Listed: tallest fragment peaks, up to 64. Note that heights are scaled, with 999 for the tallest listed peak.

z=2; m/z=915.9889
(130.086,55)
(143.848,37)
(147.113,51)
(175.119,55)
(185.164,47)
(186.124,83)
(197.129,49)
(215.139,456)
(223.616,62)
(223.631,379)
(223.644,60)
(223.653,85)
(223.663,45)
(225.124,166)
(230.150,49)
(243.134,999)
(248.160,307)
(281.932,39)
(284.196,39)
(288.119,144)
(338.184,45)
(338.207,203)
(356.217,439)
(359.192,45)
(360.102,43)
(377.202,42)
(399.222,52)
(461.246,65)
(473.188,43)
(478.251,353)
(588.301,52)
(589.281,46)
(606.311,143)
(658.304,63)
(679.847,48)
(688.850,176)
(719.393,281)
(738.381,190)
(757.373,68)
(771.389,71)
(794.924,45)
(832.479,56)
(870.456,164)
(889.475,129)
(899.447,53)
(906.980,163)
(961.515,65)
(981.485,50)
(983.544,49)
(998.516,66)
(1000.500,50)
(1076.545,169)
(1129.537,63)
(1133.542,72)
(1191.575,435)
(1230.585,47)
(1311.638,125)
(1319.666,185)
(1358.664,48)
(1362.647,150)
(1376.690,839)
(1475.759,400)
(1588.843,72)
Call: ELIVGKDDELLQTETK, very high
Elemental formula: C79H135N19O30 | Calculated monoisotopic mass: 1829.9622 Da | Precursor mass error: +0.6 ppm | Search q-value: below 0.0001 | From protein: Uncharacterized protein At5g02240 family (KK1_040298, A0A151R7E1) | Location: 104-119 | Protein's organism: Cajanus cajan
Peaks accounted for: y1-NH3 (130.086), y1 (147.113), int(GK) (186.124), a2 (215.139), b2-H2O (225.124), y2-H2O (230.150), b2 (243.134), y2 (248.160), b3-H2O (338.207), b3 (356.217), y3-H2O (359.192), int(DDE) (360.102), y3 (377.202), int(DDEL) (473.188), y4 (478.251), y5-H2O (588.301), y5-NH3 (589.281), y5 (606.311), y12-H2O++ (679.847), y12++ (688.850), y6 (719.393), y13++ (738.381), y14++ (794.924), y7 (832.479), b8 (870.456), prec-H2O++ (906.980), y8 (961.515), b9-H2O (981.485), y9 (1076.545), y10 (1191.575), y11 (1319.666), y12 (1376.690), y13 (1475.759), y14 (1588.843)

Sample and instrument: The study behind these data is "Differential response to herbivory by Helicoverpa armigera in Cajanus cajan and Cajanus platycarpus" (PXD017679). Sampled organism(s): Cajanus cajan. Experimental condition: material: leaf. Peptides were generated by digestion with trypsin. Spectra were acquired on Q Exactive HF.